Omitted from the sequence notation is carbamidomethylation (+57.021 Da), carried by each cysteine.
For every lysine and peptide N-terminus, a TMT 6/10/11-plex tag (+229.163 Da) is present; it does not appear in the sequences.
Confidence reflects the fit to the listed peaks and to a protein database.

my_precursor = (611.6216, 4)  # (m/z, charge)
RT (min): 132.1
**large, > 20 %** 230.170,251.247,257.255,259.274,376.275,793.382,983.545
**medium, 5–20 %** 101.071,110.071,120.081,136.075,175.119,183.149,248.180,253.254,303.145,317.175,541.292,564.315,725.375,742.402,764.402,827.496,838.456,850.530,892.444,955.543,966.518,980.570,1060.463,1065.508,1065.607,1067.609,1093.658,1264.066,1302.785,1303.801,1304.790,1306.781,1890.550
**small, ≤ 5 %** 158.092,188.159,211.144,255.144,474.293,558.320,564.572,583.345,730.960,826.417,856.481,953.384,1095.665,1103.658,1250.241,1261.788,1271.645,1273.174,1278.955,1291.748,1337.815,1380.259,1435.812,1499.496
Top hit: GRDPSIQPILEQFKK
Certainty: strong
Chemical formula: C103[13C]12H190N25[15N]3O29 | Calculated monoisotopic mass: 2442.4567 Da | Precursor mass error: +0.2 ppm | Explained intensity: 24% | Backbone bonds with an ion: 6 of 14 | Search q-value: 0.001
Ions assigned: 101.071 Q immonium | 120.081 F immonium | 230.170 whole tag | 376.275 y1 | 541.292 b3-17 | 558.320 b3 | 725.375 b5-17 | 730.960 y8^2 | 742.402 b5 | 838.456 b6-17 | 966.518 b7-17 | 983.545 b7 | 1306.781 b10 | 1435.812 b11

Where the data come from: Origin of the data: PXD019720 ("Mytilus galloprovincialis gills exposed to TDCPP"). The sample under study is from Mytilus galloprovincialis. Sample details: run type: fraction series; material: gills; mixed conditions: control, solvent control (acetone) and TDCPP 10 µg/L at 7 and 28 days; extract: high pH reversed-phase peptide fraction; fraction: fraction 7. The enzyme used for digestion was trypsin. Measured on LTQ Orbitrap Elite.